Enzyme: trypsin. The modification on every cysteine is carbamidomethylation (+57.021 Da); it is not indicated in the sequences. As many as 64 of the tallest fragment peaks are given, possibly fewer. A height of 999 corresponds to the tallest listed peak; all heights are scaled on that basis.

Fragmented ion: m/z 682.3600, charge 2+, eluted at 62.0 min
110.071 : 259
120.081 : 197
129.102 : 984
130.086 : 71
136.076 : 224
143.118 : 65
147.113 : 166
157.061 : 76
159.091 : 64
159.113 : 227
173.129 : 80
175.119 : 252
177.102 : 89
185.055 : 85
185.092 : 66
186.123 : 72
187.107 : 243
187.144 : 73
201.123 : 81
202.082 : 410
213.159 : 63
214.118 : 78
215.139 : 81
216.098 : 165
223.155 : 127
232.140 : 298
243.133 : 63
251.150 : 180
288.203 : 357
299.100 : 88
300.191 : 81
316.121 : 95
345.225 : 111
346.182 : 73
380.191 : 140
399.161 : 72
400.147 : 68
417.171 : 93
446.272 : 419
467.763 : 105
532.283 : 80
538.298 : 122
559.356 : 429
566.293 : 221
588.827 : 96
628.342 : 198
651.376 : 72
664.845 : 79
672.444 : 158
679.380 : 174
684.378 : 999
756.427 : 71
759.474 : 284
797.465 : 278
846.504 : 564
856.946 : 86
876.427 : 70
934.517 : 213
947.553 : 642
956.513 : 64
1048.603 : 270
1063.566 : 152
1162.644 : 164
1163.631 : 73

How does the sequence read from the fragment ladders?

The 2+ precursor at m/z 682.3600 corresponds to a neutral mass of 1362.705 Da.

Start at 19.018 (water plus a proton) and follow the y series from the C-terminus:
y1 175.119: +156.101 = R
y2 232.140: +57.021 = G
y3 345.225: +113.085 = L/I
y4 446.272: +101.047 = T
y5 559.356: +113.084 = L/I
y6 672.444: +113.088 = L/I
y7 759.474: +87.030 = S
y8 846.504: +87.030 = S
y9 947.553: +101.049 = T
y10 1048.603: +101.050 = T
y11 1162.644: +114.041 = N
The whole peptide (MH+) lies 201.07 above the last y ion, matching a gap consistent with N + S

From a start of one proton (1.007), the b ions read from the N-terminal end:
b2 202.082: +201.075 = a gap consistent with N + S
b4 417.171: +215.089 = a gap consistent with N + T, or Q + S

These singly charged ions give only part of the sequence: {201.075}NTTSSLLTLGR. Each L may be isoleucine.

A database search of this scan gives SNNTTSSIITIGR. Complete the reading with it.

SN weighs 201.075, for the gap of 201.075.
The peptide's calculated mass is 1362.710 Da.

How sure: 99%
Peak annotations: y1 175.119, b2-NH3 185.055, b2 202.082, y2 232.140, b3-NH3 299.100, y3 345.225, b4-H2O 399.161, b4-NH3 400.147, b4 417.171, y4 446.272, y5 559.356, y6 672.444, y7 759.474, y8 846.504, y9 947.553, y10 1048.603, y11 1162.644